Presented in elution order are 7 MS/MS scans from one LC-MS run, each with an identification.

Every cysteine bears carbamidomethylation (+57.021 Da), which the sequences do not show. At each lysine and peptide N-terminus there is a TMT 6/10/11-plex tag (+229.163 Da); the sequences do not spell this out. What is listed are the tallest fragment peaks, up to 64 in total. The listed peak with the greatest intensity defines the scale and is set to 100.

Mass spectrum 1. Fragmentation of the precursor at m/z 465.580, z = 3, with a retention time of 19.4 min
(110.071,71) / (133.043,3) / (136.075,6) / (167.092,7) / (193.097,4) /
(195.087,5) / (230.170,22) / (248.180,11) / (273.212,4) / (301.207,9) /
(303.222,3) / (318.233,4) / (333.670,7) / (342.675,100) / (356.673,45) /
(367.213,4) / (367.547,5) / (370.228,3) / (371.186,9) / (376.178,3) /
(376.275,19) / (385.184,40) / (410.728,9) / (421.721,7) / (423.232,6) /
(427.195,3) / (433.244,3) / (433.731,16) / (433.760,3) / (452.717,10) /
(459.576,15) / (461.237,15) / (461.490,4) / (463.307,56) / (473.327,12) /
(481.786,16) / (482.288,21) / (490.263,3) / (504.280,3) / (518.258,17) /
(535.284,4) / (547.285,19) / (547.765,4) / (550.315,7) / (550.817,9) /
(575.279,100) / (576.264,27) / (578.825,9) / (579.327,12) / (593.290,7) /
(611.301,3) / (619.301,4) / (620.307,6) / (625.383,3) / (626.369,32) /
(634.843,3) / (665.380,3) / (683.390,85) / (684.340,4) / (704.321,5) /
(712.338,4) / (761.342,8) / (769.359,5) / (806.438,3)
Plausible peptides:
#1 ACGGHGYSK | 99%
Calculated monoisotopic mass: 1393.7178 Da; Bond coverage: 8 of 8; Residues the ladder does not order: none
Annotated peaks: immonium H 110.071 | immonium C(cam) 133.043 | immonium Y 136.075 | internal GH-CO 167.092 | internal GH 195.087 | intact tag 230.170 | a1+ 273.212 | b1+ 301.207 | b5++ 356.673 | b6-H2O++ 376.178 | y1+ 376.275 | b6++ 385.184 | y5++ 410.728 | a2+ 433.244 | precursor-H2O+++ 459.576 | b2+ 461.237 | y2+ 463.307 | a3+ 490.263 | b3+ 518.258 | a4+ 547.285 | y8++ 547.765 | b4+ 575.279 | y3+ 626.369 | y4-H2O+ 665.380 | y4+ 683.390 | a5+ 684.340 | b5+ 712.338 | b6+ 769.359

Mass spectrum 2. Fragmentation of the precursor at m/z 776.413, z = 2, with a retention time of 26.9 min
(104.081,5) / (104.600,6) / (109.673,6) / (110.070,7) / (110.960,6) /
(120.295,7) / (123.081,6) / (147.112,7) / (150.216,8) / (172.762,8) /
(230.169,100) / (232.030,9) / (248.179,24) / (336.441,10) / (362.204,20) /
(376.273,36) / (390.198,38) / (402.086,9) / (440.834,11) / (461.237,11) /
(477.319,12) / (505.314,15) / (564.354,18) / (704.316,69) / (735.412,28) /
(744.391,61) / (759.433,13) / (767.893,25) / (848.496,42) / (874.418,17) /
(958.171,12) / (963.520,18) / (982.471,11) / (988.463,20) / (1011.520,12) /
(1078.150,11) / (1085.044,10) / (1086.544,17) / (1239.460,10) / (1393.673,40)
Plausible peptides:
#1 CAQDLGNSTK | 99%
Calculated monoisotopic mass: 1550.8128 Da; Bond coverage: 9 of 9; Residues the ladder does not order: none
Annotated peaks: intact tag 230.169 | a1+ 362.204 | y1+ 376.273 | b1+ 390.198 | b2+ 461.237 | y2+ 477.319 | y3+ 564.354 | b4+ 704.316 | y5+ 735.412 | precursor-NH3++ 767.893 | y6+ 848.496 | b6+ 874.418 | y7+ 963.520 | b7+ 988.463

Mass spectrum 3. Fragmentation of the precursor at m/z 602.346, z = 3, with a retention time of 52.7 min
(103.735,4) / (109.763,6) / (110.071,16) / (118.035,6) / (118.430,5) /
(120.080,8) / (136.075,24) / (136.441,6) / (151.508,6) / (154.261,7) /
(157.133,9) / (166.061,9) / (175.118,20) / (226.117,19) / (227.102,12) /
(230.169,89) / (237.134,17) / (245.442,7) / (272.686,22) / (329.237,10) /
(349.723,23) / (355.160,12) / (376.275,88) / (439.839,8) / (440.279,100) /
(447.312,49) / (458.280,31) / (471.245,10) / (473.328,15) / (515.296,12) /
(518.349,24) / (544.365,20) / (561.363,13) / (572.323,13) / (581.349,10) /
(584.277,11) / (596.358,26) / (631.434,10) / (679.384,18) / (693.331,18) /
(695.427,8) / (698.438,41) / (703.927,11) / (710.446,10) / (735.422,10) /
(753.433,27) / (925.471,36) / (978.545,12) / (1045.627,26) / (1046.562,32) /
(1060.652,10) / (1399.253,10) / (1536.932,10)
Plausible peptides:
#1 VEPPTPQEPGPAK | 99%
Calculated monoisotopic mass: 1804.0136 Da; Bond coverage: 8 of 12; Residues the ladder does not order: P3-T5, P6-Q7, P9-G10
Annotated peaks: internal PQ 226.117 | internal EP 227.102 | intact tag 230.169 | y3++ 272.686 | b1+ 329.237 | y5++ 349.723 | internal PQE 355.160 | y1+ 376.275 | y2+ 447.312 | b2+ 458.280 | y3+ 544.365 | y5+ 698.438 | b5-H2O+ 735.422 | b5+ 753.433 | b7+ 978.545

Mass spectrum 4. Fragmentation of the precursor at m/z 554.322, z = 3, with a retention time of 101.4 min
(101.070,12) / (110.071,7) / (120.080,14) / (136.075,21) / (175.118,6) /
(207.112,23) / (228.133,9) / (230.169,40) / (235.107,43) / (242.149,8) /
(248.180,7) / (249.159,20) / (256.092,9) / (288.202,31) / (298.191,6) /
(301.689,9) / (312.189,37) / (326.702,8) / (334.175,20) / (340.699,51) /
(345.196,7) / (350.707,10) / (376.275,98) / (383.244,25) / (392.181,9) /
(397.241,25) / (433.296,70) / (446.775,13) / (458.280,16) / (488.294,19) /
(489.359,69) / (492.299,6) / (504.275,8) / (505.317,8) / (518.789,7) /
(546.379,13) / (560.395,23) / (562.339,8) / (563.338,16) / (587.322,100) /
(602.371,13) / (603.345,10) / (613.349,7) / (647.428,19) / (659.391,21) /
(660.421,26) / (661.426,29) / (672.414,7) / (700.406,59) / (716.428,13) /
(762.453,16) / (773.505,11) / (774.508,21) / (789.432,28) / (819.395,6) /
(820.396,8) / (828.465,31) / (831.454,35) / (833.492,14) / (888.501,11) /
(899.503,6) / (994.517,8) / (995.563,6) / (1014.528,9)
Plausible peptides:
#1 DLELQADSAIK | 99%
Calculated monoisotopic mass: 1659.9449 Da; Bond coverage: 10 of 10; Residues the ladder does not order: none
Annotated peaks: immonium Q 101.070 | intact tag 230.169 | b1+ 345.196 | y1+ 376.275 | b2+ 458.280 | y2+ 489.359 | y3+ 560.395 | b3+ 587.322 | y4+ 647.428 | a4+ 672.414 | b4+ 700.406 | y5+ 762.453 | b5+ 828.465 | y6+ 833.492 | b6+ 899.503 | b7+ 1014.528

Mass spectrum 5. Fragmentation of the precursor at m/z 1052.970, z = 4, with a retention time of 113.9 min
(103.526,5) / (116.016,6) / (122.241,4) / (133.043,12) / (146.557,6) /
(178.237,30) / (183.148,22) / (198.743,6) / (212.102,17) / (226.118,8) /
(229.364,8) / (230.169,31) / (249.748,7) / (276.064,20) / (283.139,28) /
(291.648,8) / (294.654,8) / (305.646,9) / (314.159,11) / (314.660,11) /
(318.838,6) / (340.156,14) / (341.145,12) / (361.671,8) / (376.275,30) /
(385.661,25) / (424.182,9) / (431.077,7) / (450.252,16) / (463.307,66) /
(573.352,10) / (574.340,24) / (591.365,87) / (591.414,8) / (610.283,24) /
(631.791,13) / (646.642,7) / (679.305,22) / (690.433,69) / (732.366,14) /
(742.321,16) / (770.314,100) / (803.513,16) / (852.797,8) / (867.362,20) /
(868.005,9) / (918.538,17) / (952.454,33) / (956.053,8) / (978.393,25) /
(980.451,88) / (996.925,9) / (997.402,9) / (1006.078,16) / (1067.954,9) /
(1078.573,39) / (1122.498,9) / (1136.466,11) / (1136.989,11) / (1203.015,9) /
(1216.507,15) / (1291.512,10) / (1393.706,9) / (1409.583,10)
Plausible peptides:
#1 YGCCPIPNAVCCSDHLHCCPQDTVCDLVQSK | 90%
Calculated monoisotopic mass: 4207.8540 Da; Bond coverage: 13 of 30; Residues the ladder does not order: Y1-G2, P7-Q21, D22-V24
Annotated peaks: immonium C(cam) 133.043 | internal PN 212.102 | internal PQ 226.118 | intact tag 230.169 | internal CD 276.064 | internal PNA 283.139 | internal PQD 341.145 | y1+ 376.275 | b2+ 450.252 | y2+ 463.307 | y3-H2O+ 573.352 | y3-NH3+ 574.340 | y3+ 591.365 | b3+ 610.283 | y4+ 690.433 | a4+ 742.321 | b4+ 770.314 | y5+ 803.513 | b5+ 867.362 | y6+ 918.538 | a6+ 952.454 | b6+ 980.451 | y7+ 1078.573 | y10+ 1393.706

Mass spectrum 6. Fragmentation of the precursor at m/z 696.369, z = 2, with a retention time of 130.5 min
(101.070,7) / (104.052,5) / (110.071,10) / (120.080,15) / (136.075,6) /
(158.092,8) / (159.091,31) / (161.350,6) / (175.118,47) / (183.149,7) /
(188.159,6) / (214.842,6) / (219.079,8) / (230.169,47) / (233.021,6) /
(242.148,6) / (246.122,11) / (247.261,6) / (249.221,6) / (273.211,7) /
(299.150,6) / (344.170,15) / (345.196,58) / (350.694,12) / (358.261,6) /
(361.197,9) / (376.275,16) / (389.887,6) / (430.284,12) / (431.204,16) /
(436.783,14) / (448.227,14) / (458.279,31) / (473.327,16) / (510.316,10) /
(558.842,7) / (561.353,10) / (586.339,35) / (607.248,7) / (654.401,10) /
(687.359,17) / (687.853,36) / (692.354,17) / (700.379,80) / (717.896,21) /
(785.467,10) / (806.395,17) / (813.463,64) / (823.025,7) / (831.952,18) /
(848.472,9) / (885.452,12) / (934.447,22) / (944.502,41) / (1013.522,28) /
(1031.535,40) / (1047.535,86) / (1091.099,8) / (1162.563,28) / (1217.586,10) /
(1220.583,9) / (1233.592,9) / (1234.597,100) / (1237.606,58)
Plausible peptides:
#1 DLQNLMSWR | 99%
Calculated monoisotopic mass: 1390.7230 Da; Bond coverage: 8 of 8; Residues the ladder does not order: none
Annotated peaks: immonium Q 101.070 | immonium M 104.052 | y1-NH3+ 158.092 | immonium W 159.091 | y1+ 175.118 | internal MS 219.079 | intact tag 230.169 | internal LQ 242.148 | y2-NH3+ 344.170 | b1+ 345.196 | y2+ 361.197 | a2+ 430.284 | y3-NH3+ 431.204 | y3+ 448.227 | b2+ 458.279 | b3+ 586.339 | precursor-H2O++ 687.359 | precursor-NH3++ 687.853 | y5+ 692.354 | b4+ 700.379 | a5+ 785.467 | y6+ 806.395 | b5+ 813.463 | y7+ 934.447 | b6+ 944.502 | b7-H2O+ 1013.522 | b7+ 1031.535 | y8+ 1047.535

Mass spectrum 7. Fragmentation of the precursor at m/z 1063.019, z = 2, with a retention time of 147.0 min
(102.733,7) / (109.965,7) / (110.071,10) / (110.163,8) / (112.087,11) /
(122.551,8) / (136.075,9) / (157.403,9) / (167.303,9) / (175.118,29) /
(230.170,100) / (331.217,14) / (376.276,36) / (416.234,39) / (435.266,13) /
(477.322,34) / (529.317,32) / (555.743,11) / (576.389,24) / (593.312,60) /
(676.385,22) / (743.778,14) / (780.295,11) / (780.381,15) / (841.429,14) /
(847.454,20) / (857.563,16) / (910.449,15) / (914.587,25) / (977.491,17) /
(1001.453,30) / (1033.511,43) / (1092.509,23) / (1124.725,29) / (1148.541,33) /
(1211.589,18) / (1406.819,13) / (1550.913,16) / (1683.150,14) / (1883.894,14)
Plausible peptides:
#1 GELFWDDGESLETLER | 90%
Calculated monoisotopic mass: 2124.0214 Da; Bond coverage: 7 of 15; Residues the ladder does not order: G1-E2, W5-D6, G8-E9, S10-E15
Annotated peaks: immonium R-NH3 112.087 | y1+ 175.118 | intact tag 230.170 | b2+ 416.234 | b3+ 529.317 | b4+ 676.385 | y7+ 847.454 | b6+ 977.491 | y9+ 1033.511 | b7+ 1092.509 | y10+ 1148.541

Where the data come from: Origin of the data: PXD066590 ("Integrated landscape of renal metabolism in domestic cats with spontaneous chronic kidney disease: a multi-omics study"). In terms of species, the sample is from Felis catus. The study profiles metabolic reprogramming in the kidneys of domestic cats with spontaneous chronic kidney disease, comparing healthy controls, early-stage (IRIS 1/2) and late-stage (IRIS 3/4) CKD. Renal cortex and medulla proteomes were measured with TMT 6-plex multiplexing, with pooled reference channels in every set, alongside serum metabolomics and tissue RNA-seq. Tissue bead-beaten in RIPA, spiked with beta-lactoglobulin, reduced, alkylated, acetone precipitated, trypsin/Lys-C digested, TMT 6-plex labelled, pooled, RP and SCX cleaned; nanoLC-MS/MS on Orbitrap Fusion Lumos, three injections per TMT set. Recorded for this sample: material: kidney cortex. The protein sample was treated with trypsin for digestion. Data acquired on Orbitrap Fusion Lumos.